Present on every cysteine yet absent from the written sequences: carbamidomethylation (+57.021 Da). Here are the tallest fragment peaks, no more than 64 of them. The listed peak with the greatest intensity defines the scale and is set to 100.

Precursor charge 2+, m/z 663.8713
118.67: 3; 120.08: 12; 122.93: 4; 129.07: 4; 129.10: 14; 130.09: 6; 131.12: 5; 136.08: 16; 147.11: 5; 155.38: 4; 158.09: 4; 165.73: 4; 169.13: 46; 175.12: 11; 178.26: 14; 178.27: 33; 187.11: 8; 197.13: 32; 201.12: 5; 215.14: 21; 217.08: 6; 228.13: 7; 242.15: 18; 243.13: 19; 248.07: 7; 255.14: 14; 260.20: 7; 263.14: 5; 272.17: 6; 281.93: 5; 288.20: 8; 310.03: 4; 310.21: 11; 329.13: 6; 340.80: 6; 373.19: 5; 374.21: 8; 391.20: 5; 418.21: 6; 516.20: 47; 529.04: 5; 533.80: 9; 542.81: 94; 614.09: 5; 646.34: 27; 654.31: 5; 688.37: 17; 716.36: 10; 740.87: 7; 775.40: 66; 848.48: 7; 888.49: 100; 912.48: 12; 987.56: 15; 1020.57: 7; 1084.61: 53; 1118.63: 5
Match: LEPVLSSNLAQR
Confidence: near certain, 99%
Modified residues: none; Chemical formula: C57H99N17O19; Precursor mass error: -1.7 ppm; Share of listed intensity explained: 58%; Residues the ladder does not order: L1-E2, S7-L9, A10-Q11
Peak annotations: 158.09: y1-17, 169.13: internal PV-28, 175.12: y1, 197.13: internal PV, 201.12: internal LS, 215.14: a2, 228.13: internal NL, 243.13: b2, 310.21: internal PVL, 374.21: y3, 533.80: y10-18^2, 542.81: y10^2, 688.37: y6, 775.40: y7, 888.49: y8, 987.56: y9, 1084.61: y10

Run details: Conditions of this sample: organism: Papio (baboon). Digestion of the proteins employed trypsin. Spectra were acquired by HCD fragmentation; the instrument was Orbitrap Fusion Lumos.